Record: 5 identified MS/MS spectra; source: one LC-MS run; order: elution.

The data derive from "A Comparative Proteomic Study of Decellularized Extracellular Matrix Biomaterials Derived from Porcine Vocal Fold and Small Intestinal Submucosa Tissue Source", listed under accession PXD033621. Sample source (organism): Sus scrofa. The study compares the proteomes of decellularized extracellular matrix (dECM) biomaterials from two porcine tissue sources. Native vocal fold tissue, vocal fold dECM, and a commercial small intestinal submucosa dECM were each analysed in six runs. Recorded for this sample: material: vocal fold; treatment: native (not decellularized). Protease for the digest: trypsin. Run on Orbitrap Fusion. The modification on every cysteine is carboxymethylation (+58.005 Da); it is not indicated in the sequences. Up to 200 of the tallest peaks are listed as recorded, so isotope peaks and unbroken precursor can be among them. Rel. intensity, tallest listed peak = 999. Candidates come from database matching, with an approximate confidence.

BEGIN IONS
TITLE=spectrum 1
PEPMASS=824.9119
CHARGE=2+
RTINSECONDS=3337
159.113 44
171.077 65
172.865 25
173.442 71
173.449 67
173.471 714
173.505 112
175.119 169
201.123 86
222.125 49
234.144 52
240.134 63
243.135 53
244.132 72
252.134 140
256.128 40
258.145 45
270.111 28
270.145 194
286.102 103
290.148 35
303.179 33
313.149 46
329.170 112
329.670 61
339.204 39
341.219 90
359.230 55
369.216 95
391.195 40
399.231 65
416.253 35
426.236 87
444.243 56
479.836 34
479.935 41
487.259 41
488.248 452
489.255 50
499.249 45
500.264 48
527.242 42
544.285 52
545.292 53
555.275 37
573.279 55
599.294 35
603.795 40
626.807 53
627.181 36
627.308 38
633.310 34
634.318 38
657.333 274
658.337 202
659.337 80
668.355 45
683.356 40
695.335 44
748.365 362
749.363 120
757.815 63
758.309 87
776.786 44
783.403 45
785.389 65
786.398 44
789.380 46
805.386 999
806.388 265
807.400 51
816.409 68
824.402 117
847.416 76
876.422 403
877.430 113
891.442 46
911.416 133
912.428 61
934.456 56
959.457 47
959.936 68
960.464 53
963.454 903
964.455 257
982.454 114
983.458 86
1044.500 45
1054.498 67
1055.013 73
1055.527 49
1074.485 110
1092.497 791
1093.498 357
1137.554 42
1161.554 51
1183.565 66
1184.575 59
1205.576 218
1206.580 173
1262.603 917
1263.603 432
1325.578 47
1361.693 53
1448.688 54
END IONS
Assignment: LSSVGLESAGPYPTDR
Match confidence: 0.99
Chemical formula: C71H113N19O26
Backbone bonds with an ion: 13 of 15
Order taken from the database: L1-S2, P11-Y12
Peak identities: y7 = 805.386 | y12 = 1262.603 | y9 = 963.454 | y10 = 1092.497 | y4 = 488.248 | y12+i = 1263.603 | y8 = 876.422 | y6 = 748.365 | y10+i = 1093.498 | y7+i = 806.388 | y9+i = 964.455 | y11 = 1205.576 | b3-18 = 270.145 | y11+i = 1206.580 | y1 = 175.119 | y6+i = 749.363 | y8+i = 877.430 | y10-18 = 1074.485 | b4-18 = 369.216 | b5-18 = 426.236 | b2 = 201.123 | internal SVG = 244.132 | precursor-17(2+) = 816.409 | b5 = 444.243 | y14 = 1448.688 | internal LE = 243.135 | y13 = 1361.693 | y4+i = 489.255 | internal SAGP = 313.149 | b7-18 = 668.355 | y3 = 391.195 | y2 = 290.148 | a5 = 416.253 | y5-18 = 633.310

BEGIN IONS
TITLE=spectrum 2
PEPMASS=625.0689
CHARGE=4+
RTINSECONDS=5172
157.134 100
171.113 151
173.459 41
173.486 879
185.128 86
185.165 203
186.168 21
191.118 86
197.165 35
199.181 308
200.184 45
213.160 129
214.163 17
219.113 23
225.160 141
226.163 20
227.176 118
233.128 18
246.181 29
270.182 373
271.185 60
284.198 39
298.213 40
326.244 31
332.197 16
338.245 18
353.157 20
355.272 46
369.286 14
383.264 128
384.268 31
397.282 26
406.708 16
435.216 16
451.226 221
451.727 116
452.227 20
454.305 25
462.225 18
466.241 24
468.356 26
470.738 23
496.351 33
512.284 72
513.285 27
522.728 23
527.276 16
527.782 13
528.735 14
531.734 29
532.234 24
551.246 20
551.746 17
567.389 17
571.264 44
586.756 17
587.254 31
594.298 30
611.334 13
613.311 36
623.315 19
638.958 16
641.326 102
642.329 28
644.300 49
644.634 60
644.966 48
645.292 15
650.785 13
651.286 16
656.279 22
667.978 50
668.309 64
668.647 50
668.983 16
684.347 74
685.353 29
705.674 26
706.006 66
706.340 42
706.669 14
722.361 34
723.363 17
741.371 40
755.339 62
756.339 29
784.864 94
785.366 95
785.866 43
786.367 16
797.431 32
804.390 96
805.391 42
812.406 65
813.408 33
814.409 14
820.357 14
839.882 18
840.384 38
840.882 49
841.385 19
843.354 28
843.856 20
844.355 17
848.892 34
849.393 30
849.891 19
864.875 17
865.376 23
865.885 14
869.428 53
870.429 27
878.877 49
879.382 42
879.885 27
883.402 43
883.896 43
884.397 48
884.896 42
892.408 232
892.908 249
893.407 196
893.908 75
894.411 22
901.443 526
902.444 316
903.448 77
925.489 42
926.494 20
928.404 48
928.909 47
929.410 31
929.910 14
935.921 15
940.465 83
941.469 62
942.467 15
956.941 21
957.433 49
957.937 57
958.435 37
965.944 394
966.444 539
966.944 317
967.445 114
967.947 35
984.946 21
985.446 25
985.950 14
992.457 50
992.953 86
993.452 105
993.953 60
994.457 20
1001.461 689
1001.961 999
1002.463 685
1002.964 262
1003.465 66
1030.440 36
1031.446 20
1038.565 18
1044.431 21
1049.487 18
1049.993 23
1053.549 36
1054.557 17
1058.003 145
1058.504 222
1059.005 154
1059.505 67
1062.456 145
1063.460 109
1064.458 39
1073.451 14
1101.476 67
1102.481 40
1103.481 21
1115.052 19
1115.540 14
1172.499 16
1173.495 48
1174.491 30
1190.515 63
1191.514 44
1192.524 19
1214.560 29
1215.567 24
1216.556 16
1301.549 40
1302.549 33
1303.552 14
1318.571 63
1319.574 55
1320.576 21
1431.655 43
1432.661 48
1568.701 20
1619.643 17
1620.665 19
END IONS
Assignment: GLVLIAFSQHLQQCPYEEHVK
Match confidence: 0.99
Chemical formula: C113H173N29O33S
Backbone bonds with an ion: 17 of 20
Order taken from the database: G1-L2, E18-H19, V20-K21
Peak identities: y16(2+)+i = 1001.961 | y16(2+) = 1001.461 | y16(2+)+2i = 1002.463 | y15(2+)+i = 966.444 | y7 = 901.443 | y15(2+) = 965.944 | b3 = 270.182 | y15(2+)+2i = 966.944 | y7+i = 902.444 | internal LI-28 = 199.181 | y16(2+)+3i = 1002.964 | y14(2+)+i = 892.908 | y14(2+) = 892.408 | y7(2+) = 451.226 | internal LV-28 = 185.165 | y14(2+)+2i = 893.407 | b2 = 171.113 | y8 = 1062.456 | internal LV = 213.160 | b4 = 383.264 | internal LI = 227.176 | y7(2+)+i = 451.727 | y15(2+)+3i = 967.445 | y8+i = 1063.460 | y16-17(2+)+i = 993.452 | y5 = 641.326 | internal IA-28 = 157.134 | y6 = 804.390 | y12(2+)+i = 785.366 | y12(2+) = 784.864 | internal IA = 185.128 | y16-17(2+) = 992.953 | internal AF-28 = 191.118 | y7+2i = 903.448 | y14(2+)+3i = 893.908 | y4 = 512.284 | y16(3+)+i = 668.309 | y10 = 1318.571 | y9 = 1190.515 | internal PYEEHV = 755.339 | y15(3+)+i = 644.634 | y16-17(2+)+2i = 993.953 | b3+i = 271.185 | y15-17(2+)+i = 957.937 | y10+i = 1319.574 | y16(3+)+2i = 668.647 | y16-18(2+) = 992.457 | y16(3+) = 667.978 | y15-17(2+) = 957.433 | y15(3+) = 644.300 | y13-17(2+)+i = 840.882 | y15(3+)+2i = 644.966 | y11+i = 1432.661 | y9-17 = 1173.495 | a4 = 355.272 | internal LI-28+i = 200.184 | y9+i = 1191.514 | y14-18(2+) = 883.402 | y12(2+)+2i = 785.866 | y11 = 1431.655 | y6+i = 805.391 | y10-17 = 1301.549 | internal LIA = 298.213 | y8+2i = 1064.458 | y13-17(2+) = 840.384 | y15-17(2+)+2i = 958.435 | y13(2+) = 848.892 | y10-17+i = 1302.549 | b5 = 496.351 | y9-17(2+) = 587.254 | internal LVL = 326.244 | b4+i = 384.268 | y13(2+)+i = 849.393 | y9-17+i = 1174.491 | internal PYEEHV+i = 756.339 | y8(2+) = 531.734 | y2 = 246.181 | y5+i = 642.329 | y4+i = 513.285 | internal VLIA = 397.282 | y17(3+) = 705.674 | a5 = 468.356 | internal SQHL = 466.241 | y8(2+)+i = 532.234 | internal AF = 219.113 | y8-18(2+) = 522.728 | y15-18(2+) = 956.941 | y10+2i = 1320.576 | internal LV-28+i = 186.168 | internal SQH = 353.157 | y16-17(2+)+3i = 994.457 | y7(2+)+2i = 452.227 | y5-18 = 623.315 | y13(2+)+2i = 849.891 | y13-17(2+)+2i = 841.385 | y9+2i = 1192.524 | y13-18(2+) = 839.882 | b6 = 567.389 | y9-18(2+) = 586.756 | internal LV+i = 214.163 | y12(2+)+3i = 786.367 | y16(3+)+3i = 668.983 | internal IAF = 332.197 | y9-18 = 1172.499 | y10-18(2+)+i = 651.286 | y10-17+2i = 1303.552 | y10-18(2+) = 650.785

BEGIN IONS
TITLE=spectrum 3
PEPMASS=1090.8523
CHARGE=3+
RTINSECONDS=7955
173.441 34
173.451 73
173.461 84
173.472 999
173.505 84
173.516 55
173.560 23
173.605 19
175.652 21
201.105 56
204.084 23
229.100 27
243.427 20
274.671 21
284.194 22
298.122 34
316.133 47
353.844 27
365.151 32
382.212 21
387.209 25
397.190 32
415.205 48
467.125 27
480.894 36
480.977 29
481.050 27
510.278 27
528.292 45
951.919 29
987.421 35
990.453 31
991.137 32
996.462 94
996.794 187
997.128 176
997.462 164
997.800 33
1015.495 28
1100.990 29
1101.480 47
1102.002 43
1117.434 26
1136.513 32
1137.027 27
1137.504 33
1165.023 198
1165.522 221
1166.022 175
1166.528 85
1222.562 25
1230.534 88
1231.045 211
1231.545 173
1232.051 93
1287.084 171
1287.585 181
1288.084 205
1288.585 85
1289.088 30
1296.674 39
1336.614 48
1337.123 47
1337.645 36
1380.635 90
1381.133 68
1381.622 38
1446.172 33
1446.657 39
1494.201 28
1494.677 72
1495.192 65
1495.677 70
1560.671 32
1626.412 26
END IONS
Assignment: LGIPMSVLMGANIANEVADEKFCETTIGCK
Match confidence: 0.90
Chemical formula: C139H228N34O48S4
Backbone bonds with an ion: 12 of 29
Order taken from the database: L1-I3, P4-S6, N12-I13, N15-V17, A18-K21, F22-I27, G28-K30
Peak identities: y21(2+)+i = 1165.522 | y22(2+)+i = 1231.045 | y23(2+)+2i = 1288.084 | y21(2+) = 1165.023 | y27(3+)+i = 996.794 | y23(2+)+i = 1287.585 | y27(3+)+2i = 997.128 | y21(2+)+2i = 1166.022 | y22(2+)+2i = 1231.545 | y23(2+) = 1287.084 | y27(3+)+3i = 997.462 | y27(3+) = 996.462 | y22(2+)+3i = 1232.051 | y22(2+) = 1230.534 | y21(2+)+3i = 1166.528 | y23(2+)+3i = 1288.585 | internal PMSV = 415.205 | y24(2+) = 1336.614 | internal PMS = 316.133 | y24(2+)+i = 1337.123 | b25-18(2+) = 1337.645 | y17(2+) = 987.421 | internal PMS-18 = 298.122 | y20(2+) = 1136.513 | y3 = 365.151 | y13 = 1560.671 | y19(2+) = 1100.990 | y16(2+) = 951.919 | y27(2+) = 1494.201 | y9 = 1117.434 | b23-18(2+) = 1222.562 | b3 = 284.194

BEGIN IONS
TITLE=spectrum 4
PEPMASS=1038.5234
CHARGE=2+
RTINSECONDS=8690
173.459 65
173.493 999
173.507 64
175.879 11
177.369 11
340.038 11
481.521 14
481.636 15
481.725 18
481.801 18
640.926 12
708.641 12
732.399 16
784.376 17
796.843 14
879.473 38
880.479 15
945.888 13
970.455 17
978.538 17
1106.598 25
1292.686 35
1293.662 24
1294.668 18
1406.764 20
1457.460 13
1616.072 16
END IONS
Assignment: EEDPSLLWQVFGSATGLAR
Match confidence: 0.90
Chemical formula: C93H142N24O30
Backbone bonds with an ion: 5 of 18
Order taken from the database: E1-L7, G12-R19
Peak identities: y9 = 879.473 | y12 = 1292.686 | y11 = 1106.598 | b7 = 784.376 | y10 = 978.538 | b8 = 970.455 | y8 = 732.399 | y9+i = 880.479

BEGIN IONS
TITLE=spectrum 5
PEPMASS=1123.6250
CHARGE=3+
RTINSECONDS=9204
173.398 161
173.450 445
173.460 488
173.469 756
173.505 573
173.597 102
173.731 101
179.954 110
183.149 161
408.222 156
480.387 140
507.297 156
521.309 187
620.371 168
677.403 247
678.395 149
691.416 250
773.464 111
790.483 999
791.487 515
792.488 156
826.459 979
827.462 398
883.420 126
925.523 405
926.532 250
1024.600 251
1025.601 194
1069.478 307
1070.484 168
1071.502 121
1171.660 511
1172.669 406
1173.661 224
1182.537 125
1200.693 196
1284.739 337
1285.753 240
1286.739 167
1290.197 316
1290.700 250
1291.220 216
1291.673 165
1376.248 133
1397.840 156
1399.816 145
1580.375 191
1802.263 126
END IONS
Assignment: LPPNVVAVPDVVQASADADILIFVVPHQFIGK
Match confidence: 0.90
Chemical formula: C158H250N38O43
Backbone bonds with an ion: 12 of 31
Order taken from the database: L1-V5, P9-V12, Q13-A14, S15-I20, P26-K32
Peak identities: b8 = 790.483 | y7 = 826.459 | b8+i = 791.487 | y10 = 1171.660 | y10+i = 1172.669 | y8 = 925.523 | y7+i = 827.462 | y11 = 1284.739 | y24(2+) = 1290.197 | y9 = 1024.600 | y8+i = 926.532 | y24(2+)+i = 1290.700 | b7 = 691.416 | y11+i = 1285.753 | b12 = 1200.693 | y9+i = 1025.601 | b5 = 521.309 | b6 = 620.371 | a2 = 183.149 | internal PPNV = 408.222 | b8+2i = 792.488 | internal PPNVV = 507.297 | y12 = 1397.840 | b14 = 1399.816 | b8-17 = 773.464